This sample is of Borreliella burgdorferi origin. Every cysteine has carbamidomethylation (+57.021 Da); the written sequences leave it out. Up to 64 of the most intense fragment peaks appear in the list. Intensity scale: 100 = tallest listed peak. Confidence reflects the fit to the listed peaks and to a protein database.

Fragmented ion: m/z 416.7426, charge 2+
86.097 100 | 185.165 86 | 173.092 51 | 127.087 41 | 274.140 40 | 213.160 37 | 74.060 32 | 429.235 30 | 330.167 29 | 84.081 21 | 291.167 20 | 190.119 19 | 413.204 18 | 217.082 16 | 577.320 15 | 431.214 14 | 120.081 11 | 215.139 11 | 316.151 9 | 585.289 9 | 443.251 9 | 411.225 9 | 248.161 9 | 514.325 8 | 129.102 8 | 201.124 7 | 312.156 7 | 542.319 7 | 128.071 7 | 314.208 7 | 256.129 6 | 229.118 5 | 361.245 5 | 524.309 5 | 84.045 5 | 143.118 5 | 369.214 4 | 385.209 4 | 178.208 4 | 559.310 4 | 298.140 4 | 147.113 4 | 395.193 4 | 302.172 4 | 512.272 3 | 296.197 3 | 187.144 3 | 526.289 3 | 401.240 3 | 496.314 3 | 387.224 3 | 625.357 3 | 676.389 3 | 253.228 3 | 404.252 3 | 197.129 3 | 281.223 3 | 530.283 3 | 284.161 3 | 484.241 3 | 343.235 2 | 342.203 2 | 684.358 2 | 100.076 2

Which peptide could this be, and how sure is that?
{"SLN[Deamidated]IIGSK": "very strong"}

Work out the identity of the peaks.
Imm-K-NH3 84.081
Imm-L/I 86.097
y1-H2O 129.102
y1 147.113
b2 201.124
y3-NH3 274.140
y3 291.167
b3-H2O 298.140
b3 316.151
int LN[Deamidated]I 342.203
y4-NH3 387.224
a4 401.240
y4 404.252
b4-H2O 411.225
b4 429.235
a5 514.325
b5-H2O 524.309
b5 542.319

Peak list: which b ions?
b2, b3, b4 and b5.

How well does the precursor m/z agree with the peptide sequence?
The mass error is +0.6 ppm, as the calculated m/z is 416.7424.

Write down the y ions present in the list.
y1, y3 and y4.